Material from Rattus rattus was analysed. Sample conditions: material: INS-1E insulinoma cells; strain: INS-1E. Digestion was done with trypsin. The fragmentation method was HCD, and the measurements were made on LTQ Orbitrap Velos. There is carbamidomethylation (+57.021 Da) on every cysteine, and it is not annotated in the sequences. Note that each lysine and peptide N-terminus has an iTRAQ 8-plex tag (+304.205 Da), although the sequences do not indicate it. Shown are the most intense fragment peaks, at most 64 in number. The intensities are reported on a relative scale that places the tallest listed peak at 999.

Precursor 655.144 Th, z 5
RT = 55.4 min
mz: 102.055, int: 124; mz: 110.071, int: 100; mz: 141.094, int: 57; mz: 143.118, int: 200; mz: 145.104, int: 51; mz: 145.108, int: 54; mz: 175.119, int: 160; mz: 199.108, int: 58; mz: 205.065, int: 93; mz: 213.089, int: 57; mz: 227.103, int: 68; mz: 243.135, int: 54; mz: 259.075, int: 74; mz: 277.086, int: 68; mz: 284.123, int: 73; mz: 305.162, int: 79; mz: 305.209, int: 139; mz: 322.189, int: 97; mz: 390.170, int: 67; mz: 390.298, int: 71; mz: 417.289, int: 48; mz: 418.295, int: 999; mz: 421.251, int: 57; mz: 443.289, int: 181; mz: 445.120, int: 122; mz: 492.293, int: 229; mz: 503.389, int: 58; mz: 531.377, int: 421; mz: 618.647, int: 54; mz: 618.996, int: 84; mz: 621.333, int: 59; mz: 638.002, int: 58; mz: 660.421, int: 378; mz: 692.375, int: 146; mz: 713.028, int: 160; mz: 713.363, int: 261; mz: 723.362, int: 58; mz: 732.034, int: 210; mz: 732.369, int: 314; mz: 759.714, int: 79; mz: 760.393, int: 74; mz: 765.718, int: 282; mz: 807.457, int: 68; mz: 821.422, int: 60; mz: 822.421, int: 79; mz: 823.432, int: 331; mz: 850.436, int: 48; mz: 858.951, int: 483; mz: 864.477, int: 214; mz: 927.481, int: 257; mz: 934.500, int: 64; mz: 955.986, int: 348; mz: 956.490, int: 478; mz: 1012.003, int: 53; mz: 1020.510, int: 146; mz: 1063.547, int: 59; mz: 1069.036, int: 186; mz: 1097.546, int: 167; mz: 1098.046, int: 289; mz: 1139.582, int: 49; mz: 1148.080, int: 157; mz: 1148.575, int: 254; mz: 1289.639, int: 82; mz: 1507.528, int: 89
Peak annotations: y1 +R = 175.12, y2 +F = 322.19, y3 +V = 421.25, y4 +A = 492.29, y5 +E = 621.33, y6 +A = 692.38, y7 +E = 821.42, y8 +L = 934.50, y9 +E = 1063.55, y11 +PE = 1289.64, y14++ +LSR = 823.43, y15++ +A = 858.95, y16++ +H = 927.48, y16+++ = 618.65, y17++ +G = 955.99, y18++ +E = 1020.51, y19++ +P = 1069.04, y19+++ = 713.03, y20++ +G = 1097.55, y20+++ = 732.03, y21++ +T = 1148.08, y21+++ = 765.72, y23+++ +GI = 822.42, b1 +I = 418.30, b2 +L = 531.38, b3 +E = 660.42, b4 +M[+15.9949] = 807.46, b5 +G = 864.48, y2-NH3 = 305.16, y15-NH3++ = 850.44, y18-NH3++ = 1012.00, a1 = 390.30, a2 = 503.39, int. PE-CO = 199.11, int. M[+15.9949]G = 205.07, int. PE = 227.10, int. LE = 243.14, int. EM[+15.9949]-H2O = 259.08, int. EM[+15.9949] = 277.09, int. GPE = 284.12, int. LEM[+15.9949] = 390.17, imm(E) = 102.06, imm(H) = 110.07, intact tag = 305.21, y19+++ isotope = 713.36, y20+++ isotope = 732.37, y17++ isotope = 956.49, y20++ isotope = 1098.05, y21++ isotope = 1148.58
Peptide: ILEM[+15.9949]GITGPEGHALSRPEELEAEAVFR (confidence 99%)
Mods: oxidation on M4
Explained intensity: 87%
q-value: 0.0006
Measured neutral mass: 3270.684 Da